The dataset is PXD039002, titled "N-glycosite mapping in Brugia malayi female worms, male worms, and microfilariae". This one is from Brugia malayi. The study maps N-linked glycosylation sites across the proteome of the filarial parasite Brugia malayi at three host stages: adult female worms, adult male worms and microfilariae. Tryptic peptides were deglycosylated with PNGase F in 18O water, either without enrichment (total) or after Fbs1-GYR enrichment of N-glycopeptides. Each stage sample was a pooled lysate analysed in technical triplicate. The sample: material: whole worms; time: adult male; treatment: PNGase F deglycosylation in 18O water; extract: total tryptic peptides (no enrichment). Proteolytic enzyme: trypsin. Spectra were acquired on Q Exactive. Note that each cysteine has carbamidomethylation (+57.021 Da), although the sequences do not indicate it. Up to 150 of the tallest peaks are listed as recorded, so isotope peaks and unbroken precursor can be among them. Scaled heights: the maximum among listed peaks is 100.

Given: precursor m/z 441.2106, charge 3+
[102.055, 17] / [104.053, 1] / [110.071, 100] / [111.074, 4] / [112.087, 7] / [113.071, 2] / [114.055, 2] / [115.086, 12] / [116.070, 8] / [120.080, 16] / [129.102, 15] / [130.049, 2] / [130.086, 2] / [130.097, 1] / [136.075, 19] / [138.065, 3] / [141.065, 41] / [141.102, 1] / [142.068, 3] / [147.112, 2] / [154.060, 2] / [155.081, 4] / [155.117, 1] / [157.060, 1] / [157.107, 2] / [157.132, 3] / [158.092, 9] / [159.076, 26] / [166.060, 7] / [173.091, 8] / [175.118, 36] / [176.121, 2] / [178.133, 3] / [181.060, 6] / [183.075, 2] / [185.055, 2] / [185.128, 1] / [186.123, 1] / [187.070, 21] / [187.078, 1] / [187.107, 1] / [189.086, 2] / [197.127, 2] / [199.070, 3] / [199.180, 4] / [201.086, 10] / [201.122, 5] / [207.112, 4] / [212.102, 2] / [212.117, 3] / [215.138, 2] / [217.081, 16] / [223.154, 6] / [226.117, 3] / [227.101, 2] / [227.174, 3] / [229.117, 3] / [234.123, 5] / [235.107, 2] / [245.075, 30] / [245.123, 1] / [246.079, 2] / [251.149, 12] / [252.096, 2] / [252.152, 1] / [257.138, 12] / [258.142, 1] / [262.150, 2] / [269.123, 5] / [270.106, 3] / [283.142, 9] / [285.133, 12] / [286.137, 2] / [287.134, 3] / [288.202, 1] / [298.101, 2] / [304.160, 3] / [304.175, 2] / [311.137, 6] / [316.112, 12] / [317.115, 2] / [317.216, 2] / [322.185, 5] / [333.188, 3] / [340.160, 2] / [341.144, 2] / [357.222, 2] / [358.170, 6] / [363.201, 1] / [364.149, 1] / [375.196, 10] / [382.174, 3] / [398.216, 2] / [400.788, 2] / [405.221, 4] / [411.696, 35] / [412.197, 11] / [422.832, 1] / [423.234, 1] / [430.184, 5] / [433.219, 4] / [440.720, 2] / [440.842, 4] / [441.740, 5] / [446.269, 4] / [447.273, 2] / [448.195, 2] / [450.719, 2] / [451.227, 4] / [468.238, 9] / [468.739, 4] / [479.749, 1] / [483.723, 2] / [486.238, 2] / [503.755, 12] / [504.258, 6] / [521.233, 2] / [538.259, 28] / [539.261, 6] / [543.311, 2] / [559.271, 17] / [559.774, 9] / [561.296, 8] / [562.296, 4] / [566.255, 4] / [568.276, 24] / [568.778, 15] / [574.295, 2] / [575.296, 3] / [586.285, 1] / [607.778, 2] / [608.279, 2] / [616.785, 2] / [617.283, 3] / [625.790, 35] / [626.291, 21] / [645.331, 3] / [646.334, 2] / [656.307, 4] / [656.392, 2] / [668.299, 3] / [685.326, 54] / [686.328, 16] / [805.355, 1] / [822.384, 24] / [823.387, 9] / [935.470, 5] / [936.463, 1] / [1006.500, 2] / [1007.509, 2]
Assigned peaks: 110.071 -> imm. H, 685.326 -> y5, 175.118 -> y1, 411.696 -> y6++, 625.790 -> y10++, 245.075 -> int(DE), 538.259 -> y4, 159.076 -> a2, 568.276 -> y9++, 822.384 -> y6, 187.070 -> b2, 626.291 -> y10++ M+1, 136.075 -> imm. Y, 102.055 -> imm. E, 559.271 -> y9-H2O++, 217.081 -> int(DE-CO), 120.080 -> imm. F, 686.328 -> y5 M+1, 568.778 -> y9++ M+1, 251.149 -> int(LH), 503.755 -> y8++, 257.138 -> int(HF-CO), 316.112 -> b3, 285.133 -> int(HF), 412.197 -> y6++ M+1, 375.196 -> y3, 201.086 -> int(EA), 559.774 -> y9-H2O++ M+1, 283.142 -> int(FY-CO), 158.092 -> y1-NH3, 823.387 -> y6 M+1, 468.238 -> y7++, 173.091 -> int(EA-CO), 112.087 -> imm. R-NH3, 504.258 -> y8++ M+1, 358.170 -> y3-NH3, 311.137 -> int(FY), 223.154 -> int(LH-CO), 539.261 -> y4 M+1, 935.470 -> y7, 322.185 -> int(ALH), 468.739 -> y7++ M+1, 207.112 -> int(YA-CO), 111.074 -> imm. H M+1, 451.227 -> int(EALH), 157.132 -> int(AL-CO), 287.134 -> y2-NH3, 617.283 -> y10-H2O++ M+1, 668.299 -> y5-NH3, 382.174 -> int(FYA), 304.160 -> y2, 183.075 -> int(EA-H2O), 1006.500 -> y8, 246.079 -> int(DE) M+1, 616.785 -> y10-H2O++, 521.233 -> y4-NH3, 448.195 -> int(HFY), 235.107 -> int(YA), 298.101 -> b3-H2O, 317.115 -> b3 M+1, 398.216 -> int(LHF), 1007.509 -> y8 M+1, 176.121 -> y1 M+1, 157.107 -> y1-H2O, 286.137 -> int(HF) M+1, 185.128 -> int(AL), 364.149 -> int(YAE), 252.152 -> int(LH) M+1, 258.142 -> int(HF-CO) M+1, 805.355 -> y6-NH3
Rank 1: ADEALHFYAER
Estimated probability: 99%
Competing matches: none found
Formula: C59H84N16O19
Calculated mass: 1320.6099 Da
Precursor error: +0.1 ppm
Share of listed intensity explained: 75%
Measured neutral mass: 1320.610 Da
Residues the ladder does not order: none